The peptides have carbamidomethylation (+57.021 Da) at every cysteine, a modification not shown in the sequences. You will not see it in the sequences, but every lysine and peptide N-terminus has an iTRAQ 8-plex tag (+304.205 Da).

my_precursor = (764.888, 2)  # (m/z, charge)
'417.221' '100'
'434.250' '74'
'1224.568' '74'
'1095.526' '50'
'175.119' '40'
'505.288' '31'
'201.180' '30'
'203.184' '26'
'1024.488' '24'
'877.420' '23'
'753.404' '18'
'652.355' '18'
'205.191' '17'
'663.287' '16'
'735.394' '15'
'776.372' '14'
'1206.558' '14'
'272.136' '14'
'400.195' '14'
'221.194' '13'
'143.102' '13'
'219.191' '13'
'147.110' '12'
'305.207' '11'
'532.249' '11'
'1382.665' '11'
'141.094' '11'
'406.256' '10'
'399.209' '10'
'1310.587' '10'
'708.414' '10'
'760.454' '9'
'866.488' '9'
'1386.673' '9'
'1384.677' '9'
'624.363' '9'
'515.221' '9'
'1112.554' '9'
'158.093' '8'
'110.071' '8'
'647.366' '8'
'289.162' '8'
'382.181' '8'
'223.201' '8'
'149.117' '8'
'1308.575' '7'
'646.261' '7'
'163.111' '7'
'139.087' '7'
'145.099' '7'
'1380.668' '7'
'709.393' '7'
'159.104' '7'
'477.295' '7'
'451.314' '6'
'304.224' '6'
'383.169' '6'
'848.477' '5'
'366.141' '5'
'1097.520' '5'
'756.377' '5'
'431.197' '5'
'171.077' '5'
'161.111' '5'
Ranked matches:
  EAFTIMDQNR | 98%
Theoretical neutral mass: 1527.7658 Da; Explained intensity: 57%; Residues the ladder does not order: none
Fragment matches: y1+ = 175.119, y2+ = 289.162, y3+ = 417.221, y4+ = 532.249, y5+ = 663.287, y6+ = 776.372, y7+ = 877.420, y8+ = 1024.488, y9+ = 1095.526, b1+ = 434.250, b2+ = 505.288, b3+ = 652.355, b4+ = 753.404, b5+ = 866.488, b7+ = 1112.554, y1-NH3+ = 158.093, y2-NH3+ = 272.136, y3-H2O+ = 399.209, y3-NH3+ = 400.195, y4-NH3+ = 515.221, y5-NH3+ = 646.261, b4-H2O+ = 735.394, b5-H2O+ = 848.477, a1+ = 406.256, a2+ = 477.295, a3+ = 624.363, precursor-NH3++ = 756.377

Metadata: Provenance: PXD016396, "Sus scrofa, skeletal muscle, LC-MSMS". Biological source: Sus scrofa domesticus. Experimental condition: run type: fraction series; strain: Duroc x Landrace x Large White crossbred; material: longissimus dorsi skeletal muscle; multiplexed diets: control (1.31% lysine), lysine deficiency (0.83% lysine), lysine rescue, pooled reference; fraction: 14. The protein sample was treated with trypsin for digestion. Mass spectrometer Orbitrap Fusion, fragmentation HCD.